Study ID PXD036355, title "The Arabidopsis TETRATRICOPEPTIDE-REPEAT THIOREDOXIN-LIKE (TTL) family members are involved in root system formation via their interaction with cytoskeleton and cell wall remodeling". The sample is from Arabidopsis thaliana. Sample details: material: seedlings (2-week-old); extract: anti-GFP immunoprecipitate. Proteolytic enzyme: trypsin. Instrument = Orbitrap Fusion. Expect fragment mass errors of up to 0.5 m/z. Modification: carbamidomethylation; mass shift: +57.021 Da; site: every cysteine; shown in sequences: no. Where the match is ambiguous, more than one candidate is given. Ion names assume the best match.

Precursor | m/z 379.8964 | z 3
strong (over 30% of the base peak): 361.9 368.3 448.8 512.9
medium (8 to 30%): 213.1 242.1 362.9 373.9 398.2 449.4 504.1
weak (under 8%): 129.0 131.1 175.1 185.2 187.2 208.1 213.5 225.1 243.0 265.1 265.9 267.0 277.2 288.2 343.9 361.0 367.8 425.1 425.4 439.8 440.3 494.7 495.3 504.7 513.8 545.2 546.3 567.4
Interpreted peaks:
| m/z | ion |
|---|---|
| 288.2 | y2 |
| 425.1 | y3 |
| 213.1 | y3²⁺ |
| 277.2 | y4²⁺ |
| 398.2 | y6²⁺ |
| 448.8 | y7²⁺ |
| 512.9 | y8²⁺ |
| 242.1 | b2 |
| 225.1 | b2-NH3 |
| 504.1 | y8-H2O²⁺ or y8-NH3²⁺ |
| 373.9 | precursor-H2O³⁺ |
Match: LQTLEKHLR (99%)
Formula: C50H88N16O14; Theoretical neutral mass: 1136.6666 Da; Precursor error: +0.7 ppm; Matched intensity: 52%; Precursor neutral mass: 1136.667 Da; Residues the ladder does not order: L4-E5, L8-R9